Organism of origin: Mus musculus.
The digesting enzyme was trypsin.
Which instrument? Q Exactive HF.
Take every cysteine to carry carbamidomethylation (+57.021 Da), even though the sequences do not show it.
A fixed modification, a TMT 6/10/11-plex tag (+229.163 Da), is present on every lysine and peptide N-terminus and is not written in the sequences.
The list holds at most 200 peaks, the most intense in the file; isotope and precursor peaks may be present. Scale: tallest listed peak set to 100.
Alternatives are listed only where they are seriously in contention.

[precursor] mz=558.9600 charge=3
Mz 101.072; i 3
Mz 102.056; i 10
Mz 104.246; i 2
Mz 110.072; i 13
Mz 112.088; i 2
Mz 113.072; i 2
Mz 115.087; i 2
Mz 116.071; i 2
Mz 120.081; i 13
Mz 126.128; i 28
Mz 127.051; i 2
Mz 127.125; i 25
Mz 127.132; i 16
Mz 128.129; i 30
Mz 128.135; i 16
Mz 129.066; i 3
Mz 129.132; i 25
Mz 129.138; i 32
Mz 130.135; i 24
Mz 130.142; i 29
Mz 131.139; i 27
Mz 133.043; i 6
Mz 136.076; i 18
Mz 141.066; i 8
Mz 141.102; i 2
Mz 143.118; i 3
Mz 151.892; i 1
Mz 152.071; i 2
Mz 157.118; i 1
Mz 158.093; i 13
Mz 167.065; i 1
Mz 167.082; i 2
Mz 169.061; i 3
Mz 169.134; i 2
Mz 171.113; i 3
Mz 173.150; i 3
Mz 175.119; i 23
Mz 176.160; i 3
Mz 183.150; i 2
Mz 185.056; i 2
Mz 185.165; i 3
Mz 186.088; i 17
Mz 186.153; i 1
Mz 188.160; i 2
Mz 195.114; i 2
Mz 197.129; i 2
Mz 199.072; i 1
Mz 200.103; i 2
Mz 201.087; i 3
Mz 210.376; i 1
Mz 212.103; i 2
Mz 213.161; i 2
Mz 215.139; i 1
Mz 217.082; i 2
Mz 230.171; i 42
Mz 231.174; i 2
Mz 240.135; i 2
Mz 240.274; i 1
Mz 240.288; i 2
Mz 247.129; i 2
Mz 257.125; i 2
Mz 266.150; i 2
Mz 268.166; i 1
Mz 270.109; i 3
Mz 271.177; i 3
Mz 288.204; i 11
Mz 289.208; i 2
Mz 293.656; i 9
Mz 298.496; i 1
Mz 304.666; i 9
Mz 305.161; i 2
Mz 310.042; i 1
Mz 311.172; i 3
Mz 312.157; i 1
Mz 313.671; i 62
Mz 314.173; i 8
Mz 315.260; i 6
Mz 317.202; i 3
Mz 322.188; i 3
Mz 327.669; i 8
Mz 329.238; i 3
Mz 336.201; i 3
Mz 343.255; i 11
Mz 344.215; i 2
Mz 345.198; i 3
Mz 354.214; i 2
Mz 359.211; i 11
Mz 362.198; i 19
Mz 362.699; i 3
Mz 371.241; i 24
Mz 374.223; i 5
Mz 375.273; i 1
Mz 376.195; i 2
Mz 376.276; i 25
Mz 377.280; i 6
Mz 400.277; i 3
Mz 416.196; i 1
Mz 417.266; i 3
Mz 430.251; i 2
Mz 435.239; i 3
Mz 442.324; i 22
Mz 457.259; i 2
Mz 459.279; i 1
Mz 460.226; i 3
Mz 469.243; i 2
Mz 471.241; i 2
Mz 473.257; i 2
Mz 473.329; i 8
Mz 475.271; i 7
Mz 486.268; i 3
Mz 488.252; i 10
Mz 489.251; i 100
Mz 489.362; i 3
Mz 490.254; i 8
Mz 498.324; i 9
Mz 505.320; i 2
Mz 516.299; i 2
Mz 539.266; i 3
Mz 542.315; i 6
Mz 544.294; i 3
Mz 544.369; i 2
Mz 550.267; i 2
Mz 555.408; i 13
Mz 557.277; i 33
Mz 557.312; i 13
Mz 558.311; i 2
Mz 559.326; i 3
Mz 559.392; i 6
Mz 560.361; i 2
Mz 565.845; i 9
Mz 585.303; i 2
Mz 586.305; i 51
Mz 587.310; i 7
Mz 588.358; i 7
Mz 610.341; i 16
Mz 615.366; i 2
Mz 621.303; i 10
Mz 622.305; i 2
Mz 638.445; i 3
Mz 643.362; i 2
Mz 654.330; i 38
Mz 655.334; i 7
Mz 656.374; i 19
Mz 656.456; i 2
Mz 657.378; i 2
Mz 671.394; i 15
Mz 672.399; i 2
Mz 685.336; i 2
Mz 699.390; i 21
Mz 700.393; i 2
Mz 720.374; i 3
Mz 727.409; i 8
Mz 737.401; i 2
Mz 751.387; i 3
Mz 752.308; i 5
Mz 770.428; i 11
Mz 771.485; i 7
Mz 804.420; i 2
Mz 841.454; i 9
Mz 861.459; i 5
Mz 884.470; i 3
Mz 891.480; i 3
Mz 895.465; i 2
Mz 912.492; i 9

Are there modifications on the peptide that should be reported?
Yes, as follows: oxidation on M12.

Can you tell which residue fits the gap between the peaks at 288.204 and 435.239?
With a residue mass of 147.035, methionine (M) with oxidation matches the gap of 147.035.

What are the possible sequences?
  SGDPIANAVADM(+15.99)LR - very likely

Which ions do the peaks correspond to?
{"112.088": "Imm-R-NH3", "126.128": "reporter ion", "127.125": "reporter ion", "127.132": "reporter ion", "128.129": "reporter ion", "128.135": "reporter ion", "129.132": "reporter ion", "129.138": "reporter ion", "130.135": "reporter ion", "130.142": "reporter ion", "131.139": "reporter ion", "158.093": "y1-NH3", "175.119": "y1", "230.171": "cleaved tag", "231.174": "cleaved tag isotope", "257.125": "ANA internal", "270.109": "GDP internal", "271.177": "y2-NH3", "288.204": "y2", "289.208": "y2 isotope", "317.202": "b1", "371.241": "y3-CH4SO", "374.223": "b2", "435.239": "y3", "471.241": "b3-H2O", "486.268": "y4-CH4SO", "489.251": "b3", "490.254": "b3 isotope", "550.267": "y4", "558.311": "a4", "585.303": "y11-NH3++", "586.305": "b4", "587.310": "b4 isotope", "621.303": "y5", "622.305": "y5 isotope", "656.374": "y6-CH4SO", "657.378": "y6-CH4SO isotope", "671.394": "a5", "672.399": "a5 isotope", "699.390": "b5", "700.393": "b5 isotope", "720.374": "y6", "727.409": "y7-CH4SO", "770.428": "b6", "841.454": "y8-CH4SO", "884.470": "b7", "912.492": "y9-CH4SO"}

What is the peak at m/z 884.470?
mz=884.470; ion=b7; description=the first 7 residues (SGDPIAN), charge 1+

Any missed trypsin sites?
No missed sites.

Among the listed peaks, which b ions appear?
b1, b2, b3, b4, b5, b6 and b7.

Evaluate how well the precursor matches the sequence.
The calculated m/z is 558.9609, so the error is -1.7 ppm.